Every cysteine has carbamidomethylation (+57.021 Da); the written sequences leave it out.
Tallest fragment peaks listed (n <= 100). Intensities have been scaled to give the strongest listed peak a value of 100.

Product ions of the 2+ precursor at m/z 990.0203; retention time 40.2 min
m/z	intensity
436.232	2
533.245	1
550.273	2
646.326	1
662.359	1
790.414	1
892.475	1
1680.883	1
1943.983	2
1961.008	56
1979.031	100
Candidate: QGIHNILDNALEASGSALR, 60%
Neutral mass: 1978.026 Da
Fragment matches:
ion	m/z
b4	436.232
b5-NH3	533.245
b5	550.273
b6-NH3	646.326
y8	790.414
y16	1680.883
precursor	1979.031

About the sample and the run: Source organism: Caulobacter vibrioides NA1000. Sample details: strain: NA1000; material: whole cells. Proteolytic enzyme: trypsin. MS used: timsTOF Pro.